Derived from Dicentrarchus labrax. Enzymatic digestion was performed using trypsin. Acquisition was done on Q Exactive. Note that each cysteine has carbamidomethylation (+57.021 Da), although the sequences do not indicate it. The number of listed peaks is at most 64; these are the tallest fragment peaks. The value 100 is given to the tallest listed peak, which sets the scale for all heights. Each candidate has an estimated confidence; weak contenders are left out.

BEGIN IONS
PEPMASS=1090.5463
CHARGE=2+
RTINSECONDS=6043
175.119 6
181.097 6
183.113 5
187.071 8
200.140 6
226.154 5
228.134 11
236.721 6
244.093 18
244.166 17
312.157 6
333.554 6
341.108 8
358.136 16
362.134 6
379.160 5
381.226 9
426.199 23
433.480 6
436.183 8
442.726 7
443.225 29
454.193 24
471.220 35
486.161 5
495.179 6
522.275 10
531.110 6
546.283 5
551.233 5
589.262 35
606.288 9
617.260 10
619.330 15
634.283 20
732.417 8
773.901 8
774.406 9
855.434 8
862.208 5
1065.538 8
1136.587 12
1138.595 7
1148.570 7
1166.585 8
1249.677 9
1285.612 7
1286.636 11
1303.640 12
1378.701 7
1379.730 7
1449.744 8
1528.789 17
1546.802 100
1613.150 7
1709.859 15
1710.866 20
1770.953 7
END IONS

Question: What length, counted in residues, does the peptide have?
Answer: Length: 19 residues.

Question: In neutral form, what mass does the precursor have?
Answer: From (m/z − 1.00728) × 2 we get 2179.078 Da.

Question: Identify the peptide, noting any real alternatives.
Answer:
  GGENIYPAEIEQFLHTHPK (0.99)

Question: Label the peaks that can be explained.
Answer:
244.166  y2 +PK
381.226  y3 +H
619.330  y5 +HT
732.417  y6 +L
1136.587  y9 +EQF
1249.677  y10 +I
1378.701  y11 +E
1449.744  y12 +A
1546.802  y13 +P
773.901  y13 2+
1709.859  y14 +Y
855.434  y14 2+
244.093  b3 +GGE
358.136  b4 +N
471.220  b5 +I
634.283  b6 +Y
226.154  y2-H2O
1528.789  y13-H2O
341.108  b4-NH3
454.193  b5-NH3
617.260  b6-NH3
443.225  a5
606.288  a6
187.071  int. GE
200.140  int. NI-CO
228.134  int. NI
774.406  y13 2+ isotope
1710.866  y14 isotope

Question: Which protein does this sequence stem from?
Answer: Medium-chain acyl-CoA ligase ACSF2, mitochondrial (acsf2, A0A8C4DG55), residues 510 to 528.

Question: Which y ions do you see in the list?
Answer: y2, y3, y5, y6, y9, y10, y11, y12, y13 and y14.